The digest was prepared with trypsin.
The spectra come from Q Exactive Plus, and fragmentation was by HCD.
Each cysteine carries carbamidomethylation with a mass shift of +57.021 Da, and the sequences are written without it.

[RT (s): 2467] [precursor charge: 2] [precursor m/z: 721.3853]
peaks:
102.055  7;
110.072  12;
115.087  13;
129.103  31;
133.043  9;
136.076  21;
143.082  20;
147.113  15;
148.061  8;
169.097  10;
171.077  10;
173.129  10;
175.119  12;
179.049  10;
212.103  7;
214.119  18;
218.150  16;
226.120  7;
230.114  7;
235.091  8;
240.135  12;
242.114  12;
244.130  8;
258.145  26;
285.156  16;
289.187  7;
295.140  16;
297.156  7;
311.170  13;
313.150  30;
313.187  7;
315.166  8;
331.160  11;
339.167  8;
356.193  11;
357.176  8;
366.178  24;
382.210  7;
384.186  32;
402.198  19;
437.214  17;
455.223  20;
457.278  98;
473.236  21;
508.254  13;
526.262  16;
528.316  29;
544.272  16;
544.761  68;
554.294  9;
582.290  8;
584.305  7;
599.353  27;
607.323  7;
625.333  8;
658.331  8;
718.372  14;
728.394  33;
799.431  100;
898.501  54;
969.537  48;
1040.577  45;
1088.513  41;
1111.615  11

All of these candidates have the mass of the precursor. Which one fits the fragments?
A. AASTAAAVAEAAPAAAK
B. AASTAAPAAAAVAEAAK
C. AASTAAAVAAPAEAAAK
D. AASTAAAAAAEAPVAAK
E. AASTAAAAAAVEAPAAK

Option A.

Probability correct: 99%
Annotated peaks:
- 102.055: imm. E
- 115.087: a2
- 129.103: y1-H2O
- 143.082: b2
- 147.113: y1
- 169.097: internal AP
- 212.103: b3-H2O
- 214.119: internal AAA
- 218.150: y2
- 226.120: internal TAA-H2O
- 230.114: b3
- 240.135: internal AAP
- 244.130: internal TAA
- 289.187: y3
- 311.170: internal AAPA
- 313.150: b4-H2O
- 313.187: internal AAAV
- 315.166: internal TAAA
- 331.160: b4
- 384.186: b5-H2O
- 402.198: b5
- 455.223: b6-H2O
- 457.278: y5
- 473.236: b6
- 526.262: b7-H2O
- 528.316: y6
- 544.272: b7
- 599.353: y7
- 625.333: b8-H2O
- 728.394: y8
- 799.431: y9
- 898.501: y10
- 969.537: y11
- 1040.577: y12
- 1111.615: y13